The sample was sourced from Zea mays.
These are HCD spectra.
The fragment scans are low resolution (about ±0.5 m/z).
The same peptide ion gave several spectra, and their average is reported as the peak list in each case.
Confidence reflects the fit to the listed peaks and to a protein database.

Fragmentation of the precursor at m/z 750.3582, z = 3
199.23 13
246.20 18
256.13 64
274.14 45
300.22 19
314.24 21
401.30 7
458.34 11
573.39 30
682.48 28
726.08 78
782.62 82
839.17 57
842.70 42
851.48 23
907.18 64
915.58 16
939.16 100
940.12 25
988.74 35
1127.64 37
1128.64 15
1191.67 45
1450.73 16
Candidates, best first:
1. DGTVEALLSGDPDKVDEM[Oxidation]VSR | 0.90
Modified residues: oxidation on M18
Elemental formula: C92H153N25O38S
Explained intensity: 72%
Residues whose order the peaks leave open: D1-T3, E5-A6, G10-D11, P12-K14, V15-R21
Fragment matches: {"851.48": "y7", "1191.67": "y10", "682.48": "y12(2+)", "1450.73": "y13", "726.08": "y13(2+)", "782.62": "y14(2+)", "839.17": "y15(2+)", "939.16": "y17(2+)", "988.74": "y18(2+)", "274.14": "b3", "573.39": "b6", "256.13": "b3-H2O", "246.20": "a3", "915.58": "a10"}